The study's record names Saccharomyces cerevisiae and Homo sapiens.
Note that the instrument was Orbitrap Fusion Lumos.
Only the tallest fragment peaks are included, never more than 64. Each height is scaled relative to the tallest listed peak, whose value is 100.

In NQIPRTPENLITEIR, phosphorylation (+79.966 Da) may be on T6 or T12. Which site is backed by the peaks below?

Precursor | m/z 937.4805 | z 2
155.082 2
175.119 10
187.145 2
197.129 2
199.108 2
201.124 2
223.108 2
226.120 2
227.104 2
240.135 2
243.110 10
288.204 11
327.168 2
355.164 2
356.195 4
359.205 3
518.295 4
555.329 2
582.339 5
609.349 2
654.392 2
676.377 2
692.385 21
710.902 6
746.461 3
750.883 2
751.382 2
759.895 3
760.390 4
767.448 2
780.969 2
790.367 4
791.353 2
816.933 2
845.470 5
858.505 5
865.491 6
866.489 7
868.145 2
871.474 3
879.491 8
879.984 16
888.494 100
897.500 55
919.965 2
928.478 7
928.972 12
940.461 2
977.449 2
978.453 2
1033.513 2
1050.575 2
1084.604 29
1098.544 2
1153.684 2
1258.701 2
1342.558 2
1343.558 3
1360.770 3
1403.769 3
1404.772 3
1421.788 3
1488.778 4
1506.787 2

The site turns out to be T6: NQIPRT[+79.9663]PENLITEIR. Putting the modification on T6 matches y4 at 518.295, y7 at 858.505 and y9 at 1084.604; putting it on T12 does not.

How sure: 99%
Identified fragments: 175.119 is y1, 199.108 is int. PE-CO, 227.104 is int. PE, 243.110 is b2, 288.204 is y2, 356.195 is b3, 518.295 is y4, 609.349 is b5, 692.385 is b6-H3PO4, 710.902 is y12-H3PO4(2+), 750.883 is y12-H2O(2+), 751.382 is y12-NH3(2+), 759.895 is y12(2+), 760.390 is y12(2+) 13C, 767.448 is y13-H3PO4(2+), 790.367 is b6, 858.505 is y7, 888.494 is p-H3PO4(2+), 928.478 is p-H2O(2+), 928.972 is p-NH3(2+), 1084.604 is y9, 1258.701 is b11-H3PO4, 1488.778 is b13-H3PO4